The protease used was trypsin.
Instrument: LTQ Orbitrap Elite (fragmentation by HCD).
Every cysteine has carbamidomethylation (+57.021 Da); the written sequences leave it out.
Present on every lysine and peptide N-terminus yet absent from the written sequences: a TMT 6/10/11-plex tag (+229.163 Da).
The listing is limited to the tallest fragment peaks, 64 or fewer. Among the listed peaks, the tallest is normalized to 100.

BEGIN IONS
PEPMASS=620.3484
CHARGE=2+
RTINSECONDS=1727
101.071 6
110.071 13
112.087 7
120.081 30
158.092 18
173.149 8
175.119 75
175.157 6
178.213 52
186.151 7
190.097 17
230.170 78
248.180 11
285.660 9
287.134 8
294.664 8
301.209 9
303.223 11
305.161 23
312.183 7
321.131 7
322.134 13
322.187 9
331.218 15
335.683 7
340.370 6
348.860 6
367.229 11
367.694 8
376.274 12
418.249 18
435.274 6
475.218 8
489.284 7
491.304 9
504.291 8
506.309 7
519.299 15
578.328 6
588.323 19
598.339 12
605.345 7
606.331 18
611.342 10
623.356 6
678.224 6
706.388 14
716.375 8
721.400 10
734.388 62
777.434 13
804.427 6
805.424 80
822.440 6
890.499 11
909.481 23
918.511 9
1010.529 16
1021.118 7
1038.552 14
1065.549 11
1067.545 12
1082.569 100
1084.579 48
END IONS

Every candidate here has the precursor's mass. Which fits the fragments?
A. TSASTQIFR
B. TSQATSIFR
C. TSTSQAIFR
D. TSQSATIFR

C: TSTSQAIFR.

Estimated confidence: 99%
Explained peaks: y1 = 175.119; y2 = 322.187; y3 = 435.274; y4 = 506.309; y6 = 721.400; y7 = 822.440; y8 = 909.481; b1 = 331.218; b2 = 418.249; b3 = 519.299; b4 = 606.331; b5 = 734.388; b6 = 805.424; b7 = 918.511; y1-NH3 = 158.092; y2-NH3 = 305.161; y4-NH3 = 489.284; b4-H2O = 588.323; b5-H2O = 716.375; a1 = 303.223; a3 = 491.304; a6 = 777.434; p-H2O²⁺ = 611.342; int SQA = 287.134; Imm-Q = 101.071; Imm-R-NH3 = 112.087; Imm-F = 120.081; intact tag = 230.170